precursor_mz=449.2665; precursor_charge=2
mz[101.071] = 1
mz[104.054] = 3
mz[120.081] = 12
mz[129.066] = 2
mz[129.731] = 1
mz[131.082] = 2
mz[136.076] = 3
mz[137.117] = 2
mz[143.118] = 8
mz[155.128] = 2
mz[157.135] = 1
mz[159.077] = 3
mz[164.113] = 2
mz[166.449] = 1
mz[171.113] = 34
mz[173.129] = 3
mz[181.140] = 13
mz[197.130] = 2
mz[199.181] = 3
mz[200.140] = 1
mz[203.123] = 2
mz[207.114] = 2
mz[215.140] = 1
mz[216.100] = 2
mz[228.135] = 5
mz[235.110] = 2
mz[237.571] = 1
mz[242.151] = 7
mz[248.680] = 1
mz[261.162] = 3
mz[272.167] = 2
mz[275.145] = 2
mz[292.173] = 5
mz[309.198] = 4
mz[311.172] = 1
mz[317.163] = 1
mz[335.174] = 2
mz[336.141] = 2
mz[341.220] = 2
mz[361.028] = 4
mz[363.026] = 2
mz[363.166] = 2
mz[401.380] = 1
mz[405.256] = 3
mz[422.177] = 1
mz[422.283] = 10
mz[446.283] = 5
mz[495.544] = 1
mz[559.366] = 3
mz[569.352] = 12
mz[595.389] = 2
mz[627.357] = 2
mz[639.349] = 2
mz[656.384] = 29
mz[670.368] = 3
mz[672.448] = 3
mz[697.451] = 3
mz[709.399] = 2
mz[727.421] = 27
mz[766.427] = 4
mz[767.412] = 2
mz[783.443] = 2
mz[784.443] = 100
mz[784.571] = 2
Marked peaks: 181.140: y1, 309.198: y2, 422.283: y3, 569.352: y4, 656.384: y5, 727.421: y6, 784.443: y7, 171.113: b2, 242.151: b3, 164.113: y1-NH3, 292.173: y2-NH3, 405.256: y3-NH3, 766.427: y7-H2O, 767.412: y7-NH3, 311.172: b4-H2O, 143.118: a2, 129.066: internal-GA, 131.082: internal-AS-CO, 159.077: internal-AS, 207.114: internal-SF-CO, 216.100: internal-GAS, 235.110: internal-SF, 261.162: internal-FL, 363.166: internal-GASF, 101.071: Q immonium, 120.081: F immonium
Candidate sequences: {"IGASFLQR(+6.02)": "very high"}
PTMs: a heavy SILAC label on R8
Calculated monoisotopic mass: 896.5175 Da
Error: +1.0 ppm
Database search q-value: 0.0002
Protein match: Aspartate aminotransferase, mitochondrial (GOT2, P00505)
Neutral mass: 896.518 Da
Order not fixed by the main ion series: none

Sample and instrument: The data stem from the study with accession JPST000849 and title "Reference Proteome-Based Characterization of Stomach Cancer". Sample species: Homo sapiens. Experimental condition: strain: MKN-74; material: cells; health: stomach cancer; fraction: fraction 7. Protein cleavage by trypsin. Data were collected with HCD fragmentation on Q Exactive.